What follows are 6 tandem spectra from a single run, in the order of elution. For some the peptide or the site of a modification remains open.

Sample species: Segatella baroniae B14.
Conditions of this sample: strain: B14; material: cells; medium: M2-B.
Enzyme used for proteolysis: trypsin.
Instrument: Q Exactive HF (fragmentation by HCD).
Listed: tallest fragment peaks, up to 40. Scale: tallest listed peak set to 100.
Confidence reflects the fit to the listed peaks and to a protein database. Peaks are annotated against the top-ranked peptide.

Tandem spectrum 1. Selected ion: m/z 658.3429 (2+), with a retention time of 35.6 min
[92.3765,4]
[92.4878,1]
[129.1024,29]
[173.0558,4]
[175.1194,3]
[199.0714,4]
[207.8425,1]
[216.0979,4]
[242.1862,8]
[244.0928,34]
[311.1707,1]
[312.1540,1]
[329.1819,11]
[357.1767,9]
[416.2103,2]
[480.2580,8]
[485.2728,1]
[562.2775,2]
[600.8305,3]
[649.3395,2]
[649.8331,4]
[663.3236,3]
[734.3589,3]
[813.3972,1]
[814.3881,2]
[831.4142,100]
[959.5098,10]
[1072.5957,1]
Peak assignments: 959.5098 = y9 | 480.2580 = y9^2+ | 1072.5957 = y10 | 600.8305 = y11^2+ | 244.0928 = b2 | 357.1767 = b3 | 129.1024 = y1-H2O | 216.0979 = a2 | 329.1819 = a3 | 649.3395 = precursor-H2O^2+ | 649.8331 = precursor-NH3^2+
Top hit: DQIVDLTVGNNK
ID confidence: 55%
Also possible: none found

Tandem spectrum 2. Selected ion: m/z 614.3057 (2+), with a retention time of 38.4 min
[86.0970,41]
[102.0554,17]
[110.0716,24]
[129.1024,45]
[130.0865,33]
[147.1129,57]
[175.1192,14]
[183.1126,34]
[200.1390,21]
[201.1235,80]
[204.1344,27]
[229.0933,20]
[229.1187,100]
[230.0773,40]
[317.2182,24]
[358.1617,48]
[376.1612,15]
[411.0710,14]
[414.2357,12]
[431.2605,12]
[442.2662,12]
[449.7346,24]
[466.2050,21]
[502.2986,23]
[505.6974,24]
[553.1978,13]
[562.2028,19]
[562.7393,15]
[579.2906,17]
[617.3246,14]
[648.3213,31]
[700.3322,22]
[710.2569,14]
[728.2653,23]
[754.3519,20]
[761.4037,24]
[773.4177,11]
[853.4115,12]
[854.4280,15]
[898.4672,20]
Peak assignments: none made
Top hit: none found

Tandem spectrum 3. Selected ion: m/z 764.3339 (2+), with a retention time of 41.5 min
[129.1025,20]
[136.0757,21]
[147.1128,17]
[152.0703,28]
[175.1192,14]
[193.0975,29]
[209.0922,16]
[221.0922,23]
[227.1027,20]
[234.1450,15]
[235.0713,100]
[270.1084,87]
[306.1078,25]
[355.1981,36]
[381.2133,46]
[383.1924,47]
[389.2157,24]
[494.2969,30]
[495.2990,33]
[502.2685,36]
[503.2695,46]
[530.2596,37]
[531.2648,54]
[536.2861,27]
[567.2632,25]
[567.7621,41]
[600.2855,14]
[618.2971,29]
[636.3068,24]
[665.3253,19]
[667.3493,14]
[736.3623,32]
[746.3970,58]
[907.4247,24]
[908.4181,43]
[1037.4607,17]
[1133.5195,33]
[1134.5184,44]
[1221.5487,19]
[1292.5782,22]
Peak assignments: none made
Top hit: not identified

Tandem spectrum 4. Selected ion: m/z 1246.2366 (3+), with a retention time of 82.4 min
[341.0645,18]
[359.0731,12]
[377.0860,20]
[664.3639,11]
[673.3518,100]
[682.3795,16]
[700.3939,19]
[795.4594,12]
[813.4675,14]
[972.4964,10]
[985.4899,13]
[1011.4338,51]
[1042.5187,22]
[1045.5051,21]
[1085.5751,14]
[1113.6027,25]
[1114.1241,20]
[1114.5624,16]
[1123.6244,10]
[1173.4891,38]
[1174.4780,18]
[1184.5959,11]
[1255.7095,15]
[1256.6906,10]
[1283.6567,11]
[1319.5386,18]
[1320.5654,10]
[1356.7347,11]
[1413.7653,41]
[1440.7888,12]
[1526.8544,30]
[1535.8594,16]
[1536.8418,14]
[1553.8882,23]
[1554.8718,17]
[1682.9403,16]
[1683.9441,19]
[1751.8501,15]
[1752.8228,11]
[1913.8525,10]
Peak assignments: none made
Top hit: no reliable match

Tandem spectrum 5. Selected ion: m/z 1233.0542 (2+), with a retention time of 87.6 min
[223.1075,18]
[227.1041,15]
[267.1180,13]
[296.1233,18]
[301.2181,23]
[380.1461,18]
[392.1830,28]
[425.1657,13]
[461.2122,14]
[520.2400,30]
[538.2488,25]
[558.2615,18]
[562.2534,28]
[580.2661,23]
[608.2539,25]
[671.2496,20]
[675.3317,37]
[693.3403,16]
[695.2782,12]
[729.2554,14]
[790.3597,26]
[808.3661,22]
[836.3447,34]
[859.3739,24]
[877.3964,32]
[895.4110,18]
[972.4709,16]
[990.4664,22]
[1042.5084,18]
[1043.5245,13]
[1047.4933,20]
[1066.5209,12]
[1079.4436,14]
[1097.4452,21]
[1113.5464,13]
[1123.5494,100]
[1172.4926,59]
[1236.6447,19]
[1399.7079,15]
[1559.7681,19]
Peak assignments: 223.1075 = y2 | 859.3739 = y7 | 1172.4926 = y10 | 580.2661 = b5 | 693.3403 = b6 | 808.3661 = b7 | 895.4110 = b8 | 729.2554 = y6-NH3 | 562.2534 = b5-H2O | 675.3317 = b6-H2O | 790.3597 = b7-H2O | 877.3964 = b8-H2O | 990.4664 = b9-H2O | 1047.4933 = b10-H2O | 380.1461 = internal TDY | 392.1830 = internal DYL | 558.2615 = internal PESIM
Top hit: TVTDYLDSIGVEPESIMYDNFG
ID confidence: 90%
Also possible: none found

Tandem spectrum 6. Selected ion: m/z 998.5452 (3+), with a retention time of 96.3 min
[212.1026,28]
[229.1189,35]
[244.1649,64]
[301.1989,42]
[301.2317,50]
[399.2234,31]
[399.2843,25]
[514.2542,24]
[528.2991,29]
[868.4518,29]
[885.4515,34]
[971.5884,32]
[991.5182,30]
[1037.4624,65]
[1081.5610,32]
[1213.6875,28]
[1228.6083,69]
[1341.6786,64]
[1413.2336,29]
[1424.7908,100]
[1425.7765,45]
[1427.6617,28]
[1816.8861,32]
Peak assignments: 244.1649 = y2 | 971.5884 = y9 | 1213.6875 = y11 | 1424.7908 = y13 | 229.1189 = b2 | 399.2234 = b4 | 1081.5610 = b10 | 1228.6083 = b11 | 1341.6786 = b12 | 212.1026 = internal PN
Top hit: VEAVKPLNDDFIVEPNLESVLDSLIPK
ID confidence: 90%
Also possible: none found